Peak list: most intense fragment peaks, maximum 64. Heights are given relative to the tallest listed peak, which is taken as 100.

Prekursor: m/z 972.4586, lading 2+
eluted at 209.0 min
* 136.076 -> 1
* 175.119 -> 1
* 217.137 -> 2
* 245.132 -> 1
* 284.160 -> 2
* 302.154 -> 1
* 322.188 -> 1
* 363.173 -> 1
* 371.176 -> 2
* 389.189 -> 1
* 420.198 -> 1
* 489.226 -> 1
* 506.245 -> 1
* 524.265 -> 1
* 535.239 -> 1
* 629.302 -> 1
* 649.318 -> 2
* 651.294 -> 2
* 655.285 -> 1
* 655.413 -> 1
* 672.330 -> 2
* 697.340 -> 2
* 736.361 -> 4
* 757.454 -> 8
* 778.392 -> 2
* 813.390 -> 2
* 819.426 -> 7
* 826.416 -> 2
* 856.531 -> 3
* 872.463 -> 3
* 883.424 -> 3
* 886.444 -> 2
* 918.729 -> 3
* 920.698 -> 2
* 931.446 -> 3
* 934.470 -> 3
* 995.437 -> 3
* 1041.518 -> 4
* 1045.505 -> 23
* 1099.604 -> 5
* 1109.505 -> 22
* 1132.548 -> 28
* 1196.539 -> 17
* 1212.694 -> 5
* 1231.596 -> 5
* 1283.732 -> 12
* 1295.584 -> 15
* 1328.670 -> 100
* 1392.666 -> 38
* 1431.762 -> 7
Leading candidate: MLGSYPVSPEFEM(ox)VWR (very strong)
Formula: C89H130N20O25S2 | Theoretical neutral mass: 1942.8957 Da | Precursor error: +3.6 ppm | Backbone bonds with an ion: 8 of 15 | Protein match: Putative vivax protein (BN1205_068710, B9PN13) | Protein's organism: Toxoplasma gondii
Peak annotations: y(11)-CH4SO at 1328.67; y(11) at 1392.67; y(9)-CH4SO at 1132.55; y(8)-CH4SO at 1045.51; y(8) at 1109.51; y(9) at 1196.54; y(7)-NH3 at 995.44; y(6) at 883.42; b(4)-H2O at 371.18; a(2) at 217.14; int PVS at 284.16; b(4) at 389.19; y(1) at 175.12; immonium Y at 136.08; b(2) at 245.13; b(3) at 302.15
Apparently also in the isolation window: AQDEAFALQDVPLSSVVR, charge 2, m/z 973.01; its peaks: y(7) at 757.45; y(8) at 856.53; y(10) at 1099.60; y(11) at 1212.69; y(12) at 1283.73

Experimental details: Organisms in this study: Homo sapiens and Toxoplasma gondii RH. Digestion was done with trypsin. The spectra were recorded on Q Exactive HF.